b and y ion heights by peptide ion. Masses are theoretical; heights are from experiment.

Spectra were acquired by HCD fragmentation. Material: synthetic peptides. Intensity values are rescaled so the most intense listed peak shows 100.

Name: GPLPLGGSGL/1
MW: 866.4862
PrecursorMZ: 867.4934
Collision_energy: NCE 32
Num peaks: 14
155.0815 6 b2
189.1234 1 y2
268.1656 13 b3
276.1554 2 y3
365.2183 6 b4
390.1983 8 y5
478.3024 7 b5
503.2824 5 y6
535.3239 5 b6
592.3453 4 b7
600.3351 100 y7
679.3774 3 b8
713.4192 4 y8
736.3988 1 b9

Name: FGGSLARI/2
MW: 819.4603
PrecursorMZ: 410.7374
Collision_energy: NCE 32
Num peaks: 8
205.0972 17 b2
262.1186 3 b3
288.2030 2 y2
359.2401 12 y3
472.3242 10 y4
559.3562 9 y5
616.3777 41 y6
673.3992 100 y7

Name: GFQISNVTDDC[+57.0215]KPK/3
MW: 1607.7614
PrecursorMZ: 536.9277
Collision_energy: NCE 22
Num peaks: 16
205.0972 24 b2
244.1656 3 y2
333.1557 17 b3
432.2000 3 y7++
446.2398 3 b4
481.7342 2 y8++
532.2912 2 y4
533.2719 1 b5
538.7557 6 y9++
582.2717 44 y10++
638.8137 82 y11++
647.3181 3 y5
702.8430 100 y12++
762.3451 3 y6
863.3928 7 y7
1163.5361 2 y10